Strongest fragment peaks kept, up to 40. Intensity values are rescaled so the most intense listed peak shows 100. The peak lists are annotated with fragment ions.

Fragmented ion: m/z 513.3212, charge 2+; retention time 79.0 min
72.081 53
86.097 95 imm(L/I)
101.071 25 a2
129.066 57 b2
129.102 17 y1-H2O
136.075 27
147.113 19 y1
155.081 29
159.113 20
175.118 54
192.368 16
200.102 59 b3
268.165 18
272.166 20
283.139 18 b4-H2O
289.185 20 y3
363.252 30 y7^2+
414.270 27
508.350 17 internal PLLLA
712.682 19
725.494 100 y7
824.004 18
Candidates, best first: {"AGATPLLLAAK": "firm, 99%"}
Mods: none
Calculated monoisotopic mass: 1024.6281 Da
Intensity explained: 60%
Bonds covered: 5 of 10
Protein: Uncharacterized protein (CHLRE_17g746697v5, A0A2K3CS38)
Location: 230-240
Taxon: Chlamydomonas reinhardtii
Order not fixed by the main ion series: A1-G2, P5-L8

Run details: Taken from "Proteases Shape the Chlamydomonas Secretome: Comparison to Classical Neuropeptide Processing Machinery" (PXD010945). The sample is from Chlamydomonas reinhardtii. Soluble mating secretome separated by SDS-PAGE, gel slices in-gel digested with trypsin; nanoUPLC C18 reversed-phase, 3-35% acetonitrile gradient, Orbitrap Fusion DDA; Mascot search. The sample: material: soluble secretome of mating gametes; extract: SDS-PAGE gel slice, tryptic digest. Digested with trypsin. MS instrument: Orbitrap Fusion.